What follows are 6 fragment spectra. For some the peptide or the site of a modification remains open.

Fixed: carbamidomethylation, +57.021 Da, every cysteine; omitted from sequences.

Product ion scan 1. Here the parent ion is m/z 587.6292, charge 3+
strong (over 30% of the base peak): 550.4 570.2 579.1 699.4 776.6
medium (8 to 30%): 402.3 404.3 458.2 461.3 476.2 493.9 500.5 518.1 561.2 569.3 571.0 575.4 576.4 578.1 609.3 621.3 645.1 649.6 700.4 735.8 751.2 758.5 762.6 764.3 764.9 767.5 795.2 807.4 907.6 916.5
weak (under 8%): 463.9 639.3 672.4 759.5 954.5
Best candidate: VKPGSDVSALWCQTGR
Probability correct: 90%
Molecular formula: C75H121N23O24S | Monoisotopic mass: 1759.8676 Da | Bond coverage: 4 of 15 | Residues the ladder does not order: V1-K2, P3-L10, Q13-R16
Peak assignments: 461.3 [y4] | 621.3 [y5] | 807.4 [y6] | 404.3 [y6^2] | 767.5 [y14^2] | 954.5 [b10]

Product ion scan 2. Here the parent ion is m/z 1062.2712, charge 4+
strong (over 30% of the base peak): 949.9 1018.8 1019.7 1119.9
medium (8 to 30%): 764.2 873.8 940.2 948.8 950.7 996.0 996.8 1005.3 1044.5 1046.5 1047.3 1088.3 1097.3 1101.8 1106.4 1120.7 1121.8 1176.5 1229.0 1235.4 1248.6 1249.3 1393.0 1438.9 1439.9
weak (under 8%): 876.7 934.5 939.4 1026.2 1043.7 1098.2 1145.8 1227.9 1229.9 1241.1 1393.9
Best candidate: LGELLPSDRDYVTYEGSLTTPPCSEGLLWHVMTQPQR
Probability correct: 60%
Peak assignments: 1018.8 [y17^2] | 1119.9 [y19^2] | 1176.5 [y20^2] | 1248.6 [y22^2] | 1241.1 [y32^3] | 876.7 [b15^2] | 948.8 [b17^2] | 1005.3 [b18^2] | 1106.4 [b20^2] | 996.0 [b18-18^2] | 1046.5 [b19-18^2] | 1145.8 [b21-18^2]

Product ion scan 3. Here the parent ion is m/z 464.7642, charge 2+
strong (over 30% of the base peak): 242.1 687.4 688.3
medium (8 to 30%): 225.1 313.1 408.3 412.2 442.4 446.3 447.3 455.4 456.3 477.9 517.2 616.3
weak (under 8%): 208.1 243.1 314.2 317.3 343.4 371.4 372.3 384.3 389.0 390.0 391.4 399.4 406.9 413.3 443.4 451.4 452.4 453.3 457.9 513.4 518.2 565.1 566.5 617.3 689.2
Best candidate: IQAVAEAAR
Probability correct: 99%
Molecular formula: C39H69N13O13 | Monoisotopic mass: 927.5138 Da | Bond coverage: 6 of 8 | Residues the ladder does not order: A7-R9
Peak assignments: 317.3 [y3] | 446.3 [y4] | 517.2 [y5] | 616.3 [y6] | 687.4 [y7] | 408.3 [y8^2] | 242.1 [b2] | 313.1 [b3] | 412.2 [b4] | 225.1 [b2-17] | 384.3 [a4] | 413.3 [b4+i] | 518.2 [y5+i] | 617.3 [y6+i] | 688.3 [y7+i]

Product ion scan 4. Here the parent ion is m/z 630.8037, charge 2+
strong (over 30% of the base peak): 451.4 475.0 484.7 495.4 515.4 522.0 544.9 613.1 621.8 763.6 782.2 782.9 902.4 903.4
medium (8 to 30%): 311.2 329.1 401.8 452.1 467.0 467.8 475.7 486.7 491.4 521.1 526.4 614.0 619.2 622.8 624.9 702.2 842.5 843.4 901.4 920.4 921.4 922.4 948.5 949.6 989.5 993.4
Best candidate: GDVSPWTHYAK
Probability correct: 98%
Molecular formula: C58H81N15O17 | Monoisotopic mass: 1259.5935 Da | Bond coverage: 4 of 10 | Residues the ladder does not order: G1-D2, P5-W6, T7-K11
Peak assignments: 619.2 [y5] | 902.4 [y7] | 989.5 [y8] | 495.4 [y8^2] | 544.9 [y9^2] | 621.8 [precursor-18^2]

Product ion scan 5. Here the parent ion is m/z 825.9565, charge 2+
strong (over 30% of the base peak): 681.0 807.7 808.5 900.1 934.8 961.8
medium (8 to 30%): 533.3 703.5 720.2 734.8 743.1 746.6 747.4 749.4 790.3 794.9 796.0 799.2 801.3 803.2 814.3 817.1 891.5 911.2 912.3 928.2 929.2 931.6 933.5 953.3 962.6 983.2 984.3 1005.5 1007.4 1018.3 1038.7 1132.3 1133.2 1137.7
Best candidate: TVLSIVFTSGLTDAAR
Probability correct: 90%
Molecular formula: C73H123N19O24 | Monoisotopic mass: 1649.8988 Da | Bond coverage: 6 of 15 | Residues the ladder does not order: T1-I5, T8-S9, T12-R16
Peak assignments: 533.3 [y5] | 703.5 [y7] | 891.5 [y9] | 1038.7 [y10] | 1137.7 [y11] | 1005.5 [b10] | 817.1 [precursor-18^2]

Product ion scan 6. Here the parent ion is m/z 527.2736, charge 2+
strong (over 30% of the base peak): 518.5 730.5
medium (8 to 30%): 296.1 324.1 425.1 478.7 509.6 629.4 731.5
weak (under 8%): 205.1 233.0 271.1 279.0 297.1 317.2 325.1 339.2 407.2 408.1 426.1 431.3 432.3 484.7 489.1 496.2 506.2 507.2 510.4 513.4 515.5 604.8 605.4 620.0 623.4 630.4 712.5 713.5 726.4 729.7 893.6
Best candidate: CYTVVNGLK
Probability correct: 99%
Molecular formula: C46H76N12O14S | Monoisotopic mass: 1052.5325 Da | Bond coverage: 4 of 8 | Residues the ladder does not order: C1-Y2, G7-K9
Peak assignments: 317.2 [y3] | 431.3 [y4] | 629.4 [y6] | 730.5 [y7] | 324.1 [b2] | 425.1 [b3] | 712.5 [y7-18] | 407.2 [b3-18] | 506.2 [b4-18] | 605.4 [b5-18] | 296.1 [a2] | 518.5 [precursor-18^2] | 426.1 [b3+i] | 432.3 [y4+i] | 630.4 [y6+i] | 731.5 [y7+i]

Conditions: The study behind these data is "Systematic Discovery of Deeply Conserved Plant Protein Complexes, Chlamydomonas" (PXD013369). Origin (species): Chlamydomonas reinhardtii. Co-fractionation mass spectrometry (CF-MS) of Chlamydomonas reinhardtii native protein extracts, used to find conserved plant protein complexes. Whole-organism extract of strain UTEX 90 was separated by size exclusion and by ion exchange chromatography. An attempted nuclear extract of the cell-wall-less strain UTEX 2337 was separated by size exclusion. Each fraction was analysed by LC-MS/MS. Digested with trypsin. Fragment masses are of low resolution, good to about 0.5 m/z.